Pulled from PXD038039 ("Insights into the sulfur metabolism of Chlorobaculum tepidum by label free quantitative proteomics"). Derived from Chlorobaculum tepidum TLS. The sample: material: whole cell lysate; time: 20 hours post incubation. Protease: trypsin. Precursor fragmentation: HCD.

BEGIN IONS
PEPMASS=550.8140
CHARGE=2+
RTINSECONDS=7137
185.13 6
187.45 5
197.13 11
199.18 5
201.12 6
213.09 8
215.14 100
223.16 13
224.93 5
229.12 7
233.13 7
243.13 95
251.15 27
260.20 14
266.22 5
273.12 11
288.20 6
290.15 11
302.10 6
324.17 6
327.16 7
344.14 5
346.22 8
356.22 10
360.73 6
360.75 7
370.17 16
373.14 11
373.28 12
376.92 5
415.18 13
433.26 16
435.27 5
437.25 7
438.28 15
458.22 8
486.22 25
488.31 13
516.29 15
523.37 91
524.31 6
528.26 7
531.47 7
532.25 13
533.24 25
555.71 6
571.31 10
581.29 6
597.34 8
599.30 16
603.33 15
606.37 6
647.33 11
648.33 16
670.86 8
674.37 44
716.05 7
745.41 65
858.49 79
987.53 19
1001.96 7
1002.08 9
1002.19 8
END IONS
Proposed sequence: LELAADDLIK 99%
Mass error: +0.9 ppm
Intensity explained: 50%
Bond coverage: 8 of 9
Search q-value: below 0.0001
From protein: UDP-N-acetylmuramoyl-tripeptide--D-alanyl-D-alanine ligase (murF, Q8KGD0)
Location: 460-469
Protein's organism: Chlorobaculum tepidum
Observed mass: 1099.613 Da
Order not fixed by the main ion series: I9-K10
Identified fragments: 185.13: int LA, 201.12: int DL-CO, 215.14: a2, 229.12: int DL, 243.13: b2, 260.20: y2, 302.10: int ADD, 344.14: int DDL, 356.22: b3, 373.14: int AADD, 373.28: y3, 415.18: int ADDL, 488.31: y4, 603.33: y5, 674.37: y6, 745.41: y7, 858.49: y8, 987.53: y9